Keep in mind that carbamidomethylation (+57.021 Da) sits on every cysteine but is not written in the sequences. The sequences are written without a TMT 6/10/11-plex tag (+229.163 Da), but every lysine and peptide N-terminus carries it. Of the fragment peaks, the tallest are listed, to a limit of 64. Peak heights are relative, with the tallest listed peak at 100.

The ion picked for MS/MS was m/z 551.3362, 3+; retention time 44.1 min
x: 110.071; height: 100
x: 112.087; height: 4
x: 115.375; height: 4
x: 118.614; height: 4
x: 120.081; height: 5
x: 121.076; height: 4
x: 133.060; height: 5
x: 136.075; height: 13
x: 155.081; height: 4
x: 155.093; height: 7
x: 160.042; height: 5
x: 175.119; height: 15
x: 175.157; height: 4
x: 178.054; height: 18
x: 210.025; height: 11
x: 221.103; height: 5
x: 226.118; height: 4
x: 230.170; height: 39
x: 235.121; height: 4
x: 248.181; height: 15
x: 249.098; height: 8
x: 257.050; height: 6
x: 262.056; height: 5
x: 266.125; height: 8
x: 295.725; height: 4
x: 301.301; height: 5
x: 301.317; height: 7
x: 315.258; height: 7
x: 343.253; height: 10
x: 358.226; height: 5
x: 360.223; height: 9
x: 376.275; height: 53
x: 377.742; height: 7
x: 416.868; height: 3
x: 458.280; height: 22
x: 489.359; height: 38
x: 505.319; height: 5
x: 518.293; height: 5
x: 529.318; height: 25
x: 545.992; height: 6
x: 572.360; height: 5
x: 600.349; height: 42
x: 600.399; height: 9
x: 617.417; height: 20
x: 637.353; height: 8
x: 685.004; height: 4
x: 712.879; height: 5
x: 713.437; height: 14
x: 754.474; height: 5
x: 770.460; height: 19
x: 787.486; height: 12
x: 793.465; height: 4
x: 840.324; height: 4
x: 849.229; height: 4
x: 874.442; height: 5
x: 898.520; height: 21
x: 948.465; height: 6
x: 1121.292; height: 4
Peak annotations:
376.275 y1
489.359 y2
617.417 y3
754.474 y4
377.742 y4 2+
343.253 b1
458.280 b2
529.318 b3
600.349 b4
713.437 b5
770.460 b6
898.520 b7
518.293 b8 2+
315.258 a1
572.360 a4
266.125 internal QH
110.071 H immonium
230.170 whole tag
Best candidate: LDAALGQHQIK (prob. 0.99)
Mods: only the fixed ones | Formula: C68[13C]8H128N18[15N]2O20 | Error: +2.7 ppm | Explained intensity: 63% | Backbone bonds with an ion: 10 of 10 | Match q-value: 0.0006 | Neutral mass: 1650.987 Da

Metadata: For digestion, trypsin was used.